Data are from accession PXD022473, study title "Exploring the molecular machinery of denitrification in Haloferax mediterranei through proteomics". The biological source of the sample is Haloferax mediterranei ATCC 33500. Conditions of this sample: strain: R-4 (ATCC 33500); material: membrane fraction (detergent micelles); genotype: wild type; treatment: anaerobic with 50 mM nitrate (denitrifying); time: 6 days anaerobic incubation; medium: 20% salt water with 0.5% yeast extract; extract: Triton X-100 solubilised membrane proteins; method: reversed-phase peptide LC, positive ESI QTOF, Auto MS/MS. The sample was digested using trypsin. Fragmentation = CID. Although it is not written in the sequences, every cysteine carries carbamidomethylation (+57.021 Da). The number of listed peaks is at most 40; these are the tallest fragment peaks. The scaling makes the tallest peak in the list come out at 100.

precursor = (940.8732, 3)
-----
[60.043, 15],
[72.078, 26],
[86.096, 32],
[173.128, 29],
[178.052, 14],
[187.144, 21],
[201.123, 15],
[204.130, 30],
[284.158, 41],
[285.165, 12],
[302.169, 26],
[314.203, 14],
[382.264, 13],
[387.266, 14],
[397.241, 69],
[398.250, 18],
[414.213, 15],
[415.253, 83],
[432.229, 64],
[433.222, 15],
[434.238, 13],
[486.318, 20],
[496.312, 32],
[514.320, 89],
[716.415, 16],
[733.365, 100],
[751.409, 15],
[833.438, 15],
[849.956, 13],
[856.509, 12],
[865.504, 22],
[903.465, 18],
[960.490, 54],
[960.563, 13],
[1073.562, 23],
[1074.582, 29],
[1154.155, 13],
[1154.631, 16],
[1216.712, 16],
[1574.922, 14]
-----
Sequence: SITIVPLPMALAGIGLTVLGAVPGFPMGK
Confidence: 90%
Modified residues: none
Formula: C132H222N30O33S2
Theoretical neutral mass: 2819.6057 Da
Explained intensity: 71%
Taxon: Haloferax mediterranei
Stretches of unproven order: S1-I2, P6-V18, A21-V22, P23-F25, P26-M27, G28-K29
Fragment assignments: 60.04 a1; 72.08 imm V; 86.10 imm L/I; 173.13 a2; 201.12 b2; 204.13 y2; 284.16 b3-18; 302.17 b3; 314.20 internal-TIV; 397.24 b4-18; 414.21 y4-18; 415.25 b4; 432.23 y4; 496.31 b5-18; 514.32 b5; 733.37 y7; 903.47 y9; 960.49 y10; 1073.56 y11; 1154.16 y24^2